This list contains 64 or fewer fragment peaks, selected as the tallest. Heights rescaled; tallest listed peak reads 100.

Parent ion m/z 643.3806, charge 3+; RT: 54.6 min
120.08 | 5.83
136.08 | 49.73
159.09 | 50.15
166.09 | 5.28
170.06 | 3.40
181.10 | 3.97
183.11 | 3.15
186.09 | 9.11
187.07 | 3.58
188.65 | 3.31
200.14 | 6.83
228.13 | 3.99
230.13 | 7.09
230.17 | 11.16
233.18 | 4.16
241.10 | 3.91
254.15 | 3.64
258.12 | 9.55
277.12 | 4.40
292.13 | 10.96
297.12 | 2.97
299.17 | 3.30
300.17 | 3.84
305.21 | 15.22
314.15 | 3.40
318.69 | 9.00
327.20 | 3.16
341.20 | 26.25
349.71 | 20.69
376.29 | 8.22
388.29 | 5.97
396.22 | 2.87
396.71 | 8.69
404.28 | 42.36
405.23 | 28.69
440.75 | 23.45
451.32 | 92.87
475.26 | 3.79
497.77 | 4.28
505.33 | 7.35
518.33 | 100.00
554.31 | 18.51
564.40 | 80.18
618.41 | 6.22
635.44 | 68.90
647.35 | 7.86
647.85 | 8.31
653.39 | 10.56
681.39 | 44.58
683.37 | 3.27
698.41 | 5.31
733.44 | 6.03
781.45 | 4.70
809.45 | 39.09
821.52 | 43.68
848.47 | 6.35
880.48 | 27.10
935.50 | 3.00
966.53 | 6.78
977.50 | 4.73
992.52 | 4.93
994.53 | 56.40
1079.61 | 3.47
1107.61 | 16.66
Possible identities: {"[+304.2071]-VNYQANIWALK[+304.2071]": 0.99}
Modifications: a TMTpro tag on the N-terminus and a TMTpro tag on K11
Molecular formula: C78[13C]14H144N18[15N]4O22
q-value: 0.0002
Protein's organism: Mus musculus
Assigned peaks: 136.08 is imm. Y, 159.09 is imm. W, 186.09 is int. AN, 200.14 is int. NI-28, 228.13 is int. NI, 230.13 is int. WA-28, 258.12 is int. WA, 292.13 is int. YQ, 299.17 is int. ANI, 300.17 is int. IW, 305.21 is whole tag, 314.15 is int. QAN, 376.29 is a1, 404.28 is b1, 451.32 is y1, 518.33 is b2, 564.40 is y2, 618.41 is y3-17, 635.44 is y3, 653.39 is a3, 681.39 is b3, 781.45 is a4, 809.45 is b4, 821.52 is y4, 880.48 is b5, 966.53 is a6, 977.50 is b6-17, 994.53 is b6, 1079.61 is a7, 1107.61 is b7

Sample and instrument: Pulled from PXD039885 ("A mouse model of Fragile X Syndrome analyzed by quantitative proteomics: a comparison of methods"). The sample derives from Mus musculus. Conditions of this sample: material: cerebellum; tmt mix: wild type and Fmr1 knockout. Cleaved with trypsin. Fragmentation by HCD; spectra measured on Orbitrap Eclipse.